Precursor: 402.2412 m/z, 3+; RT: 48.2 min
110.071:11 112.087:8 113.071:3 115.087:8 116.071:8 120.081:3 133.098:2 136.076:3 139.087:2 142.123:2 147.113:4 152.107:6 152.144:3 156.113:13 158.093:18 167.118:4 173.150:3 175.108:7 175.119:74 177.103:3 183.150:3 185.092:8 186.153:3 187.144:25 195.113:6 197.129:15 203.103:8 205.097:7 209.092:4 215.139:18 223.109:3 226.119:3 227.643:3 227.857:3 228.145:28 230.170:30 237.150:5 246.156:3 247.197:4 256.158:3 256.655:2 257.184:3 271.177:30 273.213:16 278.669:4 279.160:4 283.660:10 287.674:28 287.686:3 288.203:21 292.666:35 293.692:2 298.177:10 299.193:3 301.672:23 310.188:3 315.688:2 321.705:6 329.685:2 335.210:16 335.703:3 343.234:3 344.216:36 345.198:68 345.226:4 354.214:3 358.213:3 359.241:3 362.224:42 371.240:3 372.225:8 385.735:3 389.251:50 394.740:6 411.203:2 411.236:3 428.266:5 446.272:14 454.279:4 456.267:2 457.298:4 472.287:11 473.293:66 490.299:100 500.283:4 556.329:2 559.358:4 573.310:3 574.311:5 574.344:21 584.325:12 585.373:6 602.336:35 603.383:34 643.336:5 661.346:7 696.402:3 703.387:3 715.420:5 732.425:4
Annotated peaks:
y4 490.299
y1 175.119
b2 473.293
y3 389.251
b3 602.336
b3-H2O++ 292.666
y5 603.383
whole tag 230.170
y2-NH3 271.177
b2-H2O++ 228.145
internal LT-CO 187.144
b3++ 301.672
y2 288.203
a3 574.344
internal LT 215.139
y1-NH3 158.093
internal LT-H2O 197.129
b3-H2O 584.325
y4-H2O 472.287
internal TT 203.103
Imm-R-NH3 112.087
y3-NH3 372.225
internal TT-H2O 185.092
internal TT-CO 175.108
y5-H2O 585.373
b4 715.420
b2++ 237.150
y6 732.425
y3-H2O 371.240
b4++ 358.213
b2-NH3 456.267
Matches:
  DK[+229.1629]ELTTLR | 0.99
Formula: C49[13C]4H94N13[15N]O17
Mass error: -0.7 ppm
Explained intensity: 60%
Backbone bonds with an ion: 6 of 7
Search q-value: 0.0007

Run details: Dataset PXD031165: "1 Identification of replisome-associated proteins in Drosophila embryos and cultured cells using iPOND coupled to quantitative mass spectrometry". Organism(s): Drosophila melanogaster. Conditions of this sample: extract: iPOND streptavidin pull-down of EdU-labelled nascent chromatin; multiplexed conditions: EdU pulse and thymidine chase replicates. Cleaved with trypsin. Fragmentation by HCD.